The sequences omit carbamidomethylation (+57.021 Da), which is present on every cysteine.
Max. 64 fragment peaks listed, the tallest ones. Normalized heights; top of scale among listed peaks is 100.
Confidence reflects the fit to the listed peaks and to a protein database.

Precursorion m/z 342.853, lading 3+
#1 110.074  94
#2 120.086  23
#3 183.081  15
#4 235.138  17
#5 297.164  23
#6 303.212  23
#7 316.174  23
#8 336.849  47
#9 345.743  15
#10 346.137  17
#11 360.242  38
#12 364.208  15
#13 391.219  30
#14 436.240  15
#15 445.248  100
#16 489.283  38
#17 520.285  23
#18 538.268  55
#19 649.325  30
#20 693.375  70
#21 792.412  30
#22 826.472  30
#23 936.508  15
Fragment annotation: 110.074 imm(H), 303.212 y2+, 316.174 b3-H2O+, 336.849 precursor-H2O+++, 360.242 y3+, 436.240 y8-H2O++, 445.248 y8++, 489.283 y4+, 538.268 b5+, 693.375 y6+
Leading candidate: HPVGFEGKR, 99%
PTMs: none
Theoretical neutral mass: 1025.5407 Da
Share of listed intensity explained: 64%
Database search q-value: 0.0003
Protein: Dimethylaniline monooxygenase [N-oxide-forming] 2 (Fmo2, Q8K2I3)
Measured neutral mass: 1025.537 Da
Residues the ladder does not order: P2-V3, G4-F5, K8-R9

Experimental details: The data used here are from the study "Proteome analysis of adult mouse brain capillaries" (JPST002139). Sample source (organism): Mus musculus. Brain capillary fractions isolated from single mouse brains and whole brain lysates; trypsin digestion with phase transfer surfactant; nanoLC on TripleTOF, information-dependent acquisition (IDA) and DIA/SWATH for quantification. The sample: time: adult. enzyme=trypsin. The mass spectrometer was TripleTOF 5600.